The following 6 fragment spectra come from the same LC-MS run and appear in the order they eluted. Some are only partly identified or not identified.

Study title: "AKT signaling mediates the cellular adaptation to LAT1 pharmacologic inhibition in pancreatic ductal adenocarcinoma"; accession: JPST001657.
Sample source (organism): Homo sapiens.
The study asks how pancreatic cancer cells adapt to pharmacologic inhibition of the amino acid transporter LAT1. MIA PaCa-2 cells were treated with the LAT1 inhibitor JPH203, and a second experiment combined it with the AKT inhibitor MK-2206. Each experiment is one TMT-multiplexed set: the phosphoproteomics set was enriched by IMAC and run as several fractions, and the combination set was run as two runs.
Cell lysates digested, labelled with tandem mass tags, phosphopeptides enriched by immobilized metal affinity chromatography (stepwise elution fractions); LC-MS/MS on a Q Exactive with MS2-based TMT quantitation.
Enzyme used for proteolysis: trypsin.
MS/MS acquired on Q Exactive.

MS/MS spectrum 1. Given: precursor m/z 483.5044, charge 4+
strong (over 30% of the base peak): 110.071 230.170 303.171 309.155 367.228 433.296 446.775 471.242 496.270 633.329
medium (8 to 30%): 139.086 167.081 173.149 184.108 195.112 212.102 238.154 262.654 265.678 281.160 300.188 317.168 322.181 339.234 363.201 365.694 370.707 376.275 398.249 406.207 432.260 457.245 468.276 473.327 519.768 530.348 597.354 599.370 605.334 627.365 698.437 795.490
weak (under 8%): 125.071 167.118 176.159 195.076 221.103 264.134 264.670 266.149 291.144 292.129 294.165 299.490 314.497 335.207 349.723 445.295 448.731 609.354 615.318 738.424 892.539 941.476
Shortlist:
1) [+229.1629]-HEHPPNPPVS[+79.9663]PGK[+229.1629] (confidence 99%)
Molecular formula: C78[13C]8H134N21[15N]2O25P
Residues the ladder does not order: P5-N6, P8-S10
Identified fragments: 110.071 [imm H], 167.118 [int PP-CO], 184.108 [int PN-CO], 195.112 [int PP], 212.102 [int PN], 230.170 [tag ion], 265.678 [y3²⁺], 300.188 [y4-H3PO4²⁺], 309.155 [int PPN], 314.497 [b6³⁺], 317.168 [b3²⁺], 339.234 [a1], 349.723 [y5-H3PO4²⁺], 365.694 [b4²⁺], 367.228 [b1], 376.275 [y1], 398.249 [y6-H3PO4²⁺], 406.207 [int PPNP], 433.296 [y2], 446.775 [y7-H3PO4²⁺], 468.276 [a2], 471.242 [b6²⁺], 496.270 [b2], 519.768 [b7²⁺], 530.348 [y3], 599.370 [y4-H3PO4], 605.334 [a3], 615.318 [b3-H2O], 633.329 [b3], 698.437 [y5-H3PO4], 795.490 [y6-H3PO4], 892.539 [y7-H3PO4], 941.476 [b6]

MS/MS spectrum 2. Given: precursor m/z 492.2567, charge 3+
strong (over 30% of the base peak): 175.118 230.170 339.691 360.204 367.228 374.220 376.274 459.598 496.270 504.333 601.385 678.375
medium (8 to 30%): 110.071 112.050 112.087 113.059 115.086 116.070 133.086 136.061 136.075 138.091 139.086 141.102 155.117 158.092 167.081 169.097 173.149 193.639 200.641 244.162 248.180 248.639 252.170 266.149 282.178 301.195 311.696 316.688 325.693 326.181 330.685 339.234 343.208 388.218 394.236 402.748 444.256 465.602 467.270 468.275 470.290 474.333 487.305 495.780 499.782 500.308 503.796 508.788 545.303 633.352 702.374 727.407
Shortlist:
1) [+229.1629]-RTYS[+79.9663]LTTPAR (confidence 98%)
Molecular formula: C58[13C]4H105N17[15N]O21P
Residues the ladder does not order: S4-L5, P8-A9
Identified fragments: 112.087 [imm R-NH3], 136.075 [imm Y], 158.092 [y1-NH3], 175.118 [y1], 193.639 [b1²⁺], 230.170 [tag ion], 244.162 [b2²⁺], 316.688 [b3-H2O²⁺], 325.693 [b3²⁺], 326.181 [y3-NH3], 343.208 [y3], 360.204 [b4-H3PO4²⁺], 444.256 [y4], 459.598 [prec-H3PO4³⁺], 467.270 [b6-H3PO4²⁺], 470.290 [b2-NH3], 545.303 [y5], 633.352 [b3-NH3], 727.407 [y7-H3PO4]

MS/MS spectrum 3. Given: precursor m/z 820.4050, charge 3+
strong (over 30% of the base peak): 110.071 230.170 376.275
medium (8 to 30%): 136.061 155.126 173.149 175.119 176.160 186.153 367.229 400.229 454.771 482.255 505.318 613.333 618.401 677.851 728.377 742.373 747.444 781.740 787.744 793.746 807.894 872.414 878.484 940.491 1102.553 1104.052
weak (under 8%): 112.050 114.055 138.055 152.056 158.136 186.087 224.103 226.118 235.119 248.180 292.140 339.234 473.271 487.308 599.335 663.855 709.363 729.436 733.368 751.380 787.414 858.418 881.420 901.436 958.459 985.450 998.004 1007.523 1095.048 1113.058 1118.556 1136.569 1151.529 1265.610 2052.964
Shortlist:
1) [+229.1629]-HDK[+229.1629]S[+79.9663]STEEEMEIEK[+229.1629] (confidence 95%)
Molecular formula: C92[13C]12H171N21[15N]3O39PS
Residues the ladder does not order: K3-T6
Identified fragments: 110.071 [imm H], 230.170 [tag ion], 339.234 [a1], 367.229 [b1], 376.275 [y1], 454.771 [b4-H3PO4²⁺], 482.255 [b2], 487.308 [y2-H2O], 505.318 [y2], 613.333 [b7-H3PO4²⁺], 618.401 [y3], 677.851 [b8-H3PO4²⁺], 729.436 [y4-H2O], 742.373 [b9-H3PO4²⁺], 747.444 [y4], 787.744 [prec-H3PO4³⁺], 807.894 [b10-H3PO4²⁺], 872.414 [b11-H3PO4²⁺], 878.484 [y5], 940.491 [y12-H3PO4²⁺], 998.004 [y13-H3PO4²⁺], 1007.523 [y6], 1118.556 [y7-H2O], 1136.569 [y7], 1265.610 [y8]

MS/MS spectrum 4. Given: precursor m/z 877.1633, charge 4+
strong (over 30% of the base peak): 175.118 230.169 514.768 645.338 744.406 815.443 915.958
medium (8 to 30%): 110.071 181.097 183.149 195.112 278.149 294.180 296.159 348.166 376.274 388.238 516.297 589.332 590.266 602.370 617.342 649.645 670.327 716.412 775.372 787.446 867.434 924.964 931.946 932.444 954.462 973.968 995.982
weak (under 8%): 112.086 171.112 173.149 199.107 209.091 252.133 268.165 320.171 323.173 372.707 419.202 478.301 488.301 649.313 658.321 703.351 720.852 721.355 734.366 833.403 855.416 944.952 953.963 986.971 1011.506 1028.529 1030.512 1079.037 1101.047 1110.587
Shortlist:
1) [+229.1629]-GTQEVAPPTPLT[+79.9663]PTSHTANTS[+79.9663]PRPVSGMER (confidence 35%)
2) [+229.1629]-GTQEVAPPTPLT[+79.9663]PTS[+79.9663]HTANTSPRPVSGMER (confidence 10%)
3) [+229.1629]-GTQEVAPPTPLT[+79.9663]PT[+79.9663]SHTANTSPRPVSGMER (confidence 10%)
4) [+229.1629]-GTQEVAPPTPLT[+79.9663]PTSHT[+79.9663]ANTSPRPVSGMER (confidence 5%)
Identified fragments for the leading candidate: 110.071 [imm H], 112.086 [imm R-NH3], 171.112 [int VA], 175.118 [y1], 181.097 [int PT-H2O], 195.112 [int PP], 199.107 [int PT], 230.169 [tag ion], 268.165 [int VAP], 278.149 [int PPT-H2O], 296.159 [int PPT], 388.238 [b2], 488.301 [a3], 514.768 [y9²⁺], 516.297 [b3], 617.342 [a4], 645.338 [b4], 716.412 [a5], 744.406 [b5], 775.372 [y7], 787.446 [a6], 815.443 [b6], 953.963 [b16-NH3²⁺], 1011.506 [y9-NH3], 1028.529 [y9], 1110.587 [b9]

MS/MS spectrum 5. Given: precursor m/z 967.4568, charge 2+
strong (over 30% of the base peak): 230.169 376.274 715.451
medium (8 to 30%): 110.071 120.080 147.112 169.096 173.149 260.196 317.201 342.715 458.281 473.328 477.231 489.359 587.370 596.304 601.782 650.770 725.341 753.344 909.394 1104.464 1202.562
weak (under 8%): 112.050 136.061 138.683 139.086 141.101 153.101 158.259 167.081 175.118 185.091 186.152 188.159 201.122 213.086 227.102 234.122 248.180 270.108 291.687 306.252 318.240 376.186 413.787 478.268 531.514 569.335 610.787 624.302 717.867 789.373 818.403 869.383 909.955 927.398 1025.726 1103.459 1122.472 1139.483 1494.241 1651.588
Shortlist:
1) [+229.1629]-SC[+57.0215]FESS[+79.9663]PDPELK[+229.1629] (confidence 65%)
2) [+229.1629]-SC[+57.0215]FES[+79.9663]SPDPELK[+229.1629] (confidence 35%)
Identified fragments for the leading candidate: 120.080 [imm F], 230.169 [tag ion], 317.201 [b1], 376.274 [y1], 477.231 [b2], 489.359 [y2], 596.304 [a3], 624.302 [b3], 715.451 [y4], 725.341 [a4], 753.344 [b4], 909.394 [b6-H3PO4]

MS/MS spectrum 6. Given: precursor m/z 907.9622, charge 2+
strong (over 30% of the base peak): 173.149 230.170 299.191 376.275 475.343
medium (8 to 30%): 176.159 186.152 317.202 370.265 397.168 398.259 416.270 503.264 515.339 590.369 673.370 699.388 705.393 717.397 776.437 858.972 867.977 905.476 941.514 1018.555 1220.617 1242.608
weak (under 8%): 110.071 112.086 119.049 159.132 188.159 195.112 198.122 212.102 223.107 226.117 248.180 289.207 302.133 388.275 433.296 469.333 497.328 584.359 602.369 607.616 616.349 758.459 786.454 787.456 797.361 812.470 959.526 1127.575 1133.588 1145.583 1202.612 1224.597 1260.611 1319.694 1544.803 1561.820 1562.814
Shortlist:
1) [+229.1629]-S[+79.9663]VVSDLEADDVK[+229.1629] (confidence 90%)
2) [+229.1629]-SVVS[+79.9663]DLEADDVK[+229.1629] (confidence 10%)
Molecular formula: C69[13C]8H130N15[15N]2O30P
Residues the ladder does not order: none
Identified fragments for the leading candidate: 230.170 [tag ion], 302.133 [int VSD], 376.275 [y1], 397.168 [b1], 398.259 [b2-H3PO4], 475.343 [y2], 497.328 [b3-H3PO4], 584.359 [b4-H3PO4], 590.369 [y3], 699.388 [b5-H3PO4], 705.393 [y4], 776.437 [y5], 797.361 [b5], 812.470 [b6-H3PO4], 858.972 [prec-H3PO4²⁺], 905.476 [y6], 941.514 [b7-H3PO4], 1018.555 [y7], 1127.575 [b9-H3PO4], 1133.588 [y8], 1202.612 [y9-H2O], 1220.617 [y9], 1242.608 [b10-H3PO4], 1319.694 [y10]